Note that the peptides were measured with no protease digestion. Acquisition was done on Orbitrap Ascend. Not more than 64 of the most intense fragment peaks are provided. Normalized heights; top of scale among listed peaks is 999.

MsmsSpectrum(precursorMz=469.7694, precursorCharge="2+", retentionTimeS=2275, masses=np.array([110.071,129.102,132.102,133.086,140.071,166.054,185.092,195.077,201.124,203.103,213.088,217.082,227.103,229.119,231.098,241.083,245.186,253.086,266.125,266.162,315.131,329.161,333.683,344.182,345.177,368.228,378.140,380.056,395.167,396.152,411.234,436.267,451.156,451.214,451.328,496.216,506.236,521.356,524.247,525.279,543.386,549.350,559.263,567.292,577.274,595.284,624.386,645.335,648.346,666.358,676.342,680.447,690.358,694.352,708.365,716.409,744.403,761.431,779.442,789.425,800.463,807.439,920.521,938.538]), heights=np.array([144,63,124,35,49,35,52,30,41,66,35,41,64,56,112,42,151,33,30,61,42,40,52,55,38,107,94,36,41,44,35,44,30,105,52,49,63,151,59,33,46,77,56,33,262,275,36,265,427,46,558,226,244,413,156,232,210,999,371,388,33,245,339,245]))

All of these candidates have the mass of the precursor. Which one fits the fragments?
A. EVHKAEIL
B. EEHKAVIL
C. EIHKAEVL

EEHKAVIL (B).

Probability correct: 99%
Ions assigned: 110.07 -> imm(H) | 132.10 -> y1+ | 231.10 -> a2+ | 241.08 -> b2-H2O+ | 245.19 -> y2+ | 378.14 -> b3-H2O+ | 396.15 -> b3+ | 436.27 -> internal-HKAV | 506.24 -> b4-H2O+ | 524.25 -> b4+ | 543.39 -> y5+ | 567.29 -> a5+ | 577.27 -> b5-H2O+ | 595.28 -> b5+ | 666.36 -> a6+ | 676.34 -> b6-H2O+ | 680.45 -> y6+ | 694.35 -> b6+ | 779.44 -> a7+ | 789.43 -> b7-H2O+ | 807.44 -> b7+ | 938.54 -> precursor+